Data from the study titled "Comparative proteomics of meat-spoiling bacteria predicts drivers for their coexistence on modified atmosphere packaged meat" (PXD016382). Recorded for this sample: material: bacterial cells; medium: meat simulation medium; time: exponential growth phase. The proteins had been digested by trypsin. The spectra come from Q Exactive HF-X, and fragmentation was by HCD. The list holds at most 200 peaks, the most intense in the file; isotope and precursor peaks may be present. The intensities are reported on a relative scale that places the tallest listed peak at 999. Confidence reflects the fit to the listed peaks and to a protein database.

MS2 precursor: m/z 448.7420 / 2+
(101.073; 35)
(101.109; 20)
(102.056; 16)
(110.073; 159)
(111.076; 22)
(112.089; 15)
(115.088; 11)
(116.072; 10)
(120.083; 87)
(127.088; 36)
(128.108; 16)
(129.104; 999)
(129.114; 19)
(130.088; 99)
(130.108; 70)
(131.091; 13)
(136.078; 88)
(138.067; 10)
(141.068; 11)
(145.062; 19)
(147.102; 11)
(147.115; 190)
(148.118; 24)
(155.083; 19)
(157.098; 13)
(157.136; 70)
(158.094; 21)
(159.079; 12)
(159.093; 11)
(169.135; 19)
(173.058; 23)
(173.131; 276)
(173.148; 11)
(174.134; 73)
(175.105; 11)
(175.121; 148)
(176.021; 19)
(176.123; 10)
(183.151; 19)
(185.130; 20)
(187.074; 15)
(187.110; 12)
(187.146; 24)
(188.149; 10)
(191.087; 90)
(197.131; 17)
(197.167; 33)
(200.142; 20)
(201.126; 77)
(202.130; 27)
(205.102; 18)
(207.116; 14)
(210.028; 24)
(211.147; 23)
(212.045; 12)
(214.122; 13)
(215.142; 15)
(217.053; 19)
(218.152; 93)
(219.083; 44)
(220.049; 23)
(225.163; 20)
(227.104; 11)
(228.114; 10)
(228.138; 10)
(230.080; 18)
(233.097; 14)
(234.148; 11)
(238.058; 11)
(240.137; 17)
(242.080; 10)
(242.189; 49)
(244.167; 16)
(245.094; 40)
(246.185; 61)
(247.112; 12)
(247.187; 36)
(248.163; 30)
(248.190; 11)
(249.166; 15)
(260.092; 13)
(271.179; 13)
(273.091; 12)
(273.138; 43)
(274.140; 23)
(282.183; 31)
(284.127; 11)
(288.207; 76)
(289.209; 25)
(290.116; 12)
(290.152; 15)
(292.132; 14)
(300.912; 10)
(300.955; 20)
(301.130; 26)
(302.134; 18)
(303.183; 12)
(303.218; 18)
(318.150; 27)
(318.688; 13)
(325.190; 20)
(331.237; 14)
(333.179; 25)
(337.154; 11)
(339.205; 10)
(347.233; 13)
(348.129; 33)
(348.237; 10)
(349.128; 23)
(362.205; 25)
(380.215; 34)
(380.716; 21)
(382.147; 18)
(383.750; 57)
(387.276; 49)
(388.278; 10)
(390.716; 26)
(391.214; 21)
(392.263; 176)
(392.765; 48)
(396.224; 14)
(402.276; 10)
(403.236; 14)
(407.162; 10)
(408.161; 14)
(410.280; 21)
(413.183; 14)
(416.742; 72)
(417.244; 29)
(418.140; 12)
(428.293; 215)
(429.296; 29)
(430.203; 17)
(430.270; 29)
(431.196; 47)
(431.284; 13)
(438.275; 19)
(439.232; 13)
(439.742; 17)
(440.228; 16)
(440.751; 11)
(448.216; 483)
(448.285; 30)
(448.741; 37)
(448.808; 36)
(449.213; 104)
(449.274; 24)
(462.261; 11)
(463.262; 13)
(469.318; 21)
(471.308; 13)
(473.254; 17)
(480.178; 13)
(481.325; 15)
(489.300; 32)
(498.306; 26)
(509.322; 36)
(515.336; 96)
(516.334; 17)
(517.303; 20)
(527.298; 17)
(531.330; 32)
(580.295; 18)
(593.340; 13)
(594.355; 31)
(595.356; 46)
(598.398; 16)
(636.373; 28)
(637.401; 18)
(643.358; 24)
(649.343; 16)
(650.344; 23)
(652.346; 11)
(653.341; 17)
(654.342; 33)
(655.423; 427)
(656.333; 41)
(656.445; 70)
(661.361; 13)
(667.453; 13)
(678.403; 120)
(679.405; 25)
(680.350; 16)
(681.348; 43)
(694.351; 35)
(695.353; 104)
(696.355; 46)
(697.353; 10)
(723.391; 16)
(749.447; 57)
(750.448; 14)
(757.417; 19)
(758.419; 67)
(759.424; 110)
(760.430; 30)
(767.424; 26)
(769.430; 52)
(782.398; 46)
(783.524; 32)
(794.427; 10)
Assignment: M[+15.9949]AYQVIR
Certainty: high, 90%
Mods: oxidation on M1
Monoisotopic mass: 895.4586 Da
Precursor mass error: +12.1 ppm
Intensity explained: 15%
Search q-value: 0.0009
Neutral mass: 895.469 Da
Labelled peaks: immonium Q (101.073) | immonium R-NH3 (112.089) | immonium R (129.114) | immonium Y (136.078) | b2-CH4SO (155.083) | y1-NH3 (158.094) | y1 (175.121) | y1+i (176.123) | a2 (191.087) | b2 (219.083) | y2-NH3 (271.179) | y2 (288.207) | y2+i (289.209) | b3-CH4SO (318.150) | b3 (382.147) | y3 (387.276) | y3+i (388.278) | parent-CH4SO^2 (416.742) | parent-CH4SO^2+i (417.244) | parent-NH3^2 (440.228) | parent^2 (448.741) | y4-NH3 (498.306) | y4 (515.336) | y4+i (516.334) | y5 (678.403) | y5+i (679.405) | y6 (749.447) | y6+i (750.448)
Probable co-eluting peptide: LKGGIPLAK (2+, m/z 448.81): y1 (147.115) | y2 (218.152) | b2 (242.189) | y3 (331.237) | y4 (428.293) | b5 (469.318) | y6 (598.398) | y7 (655.423)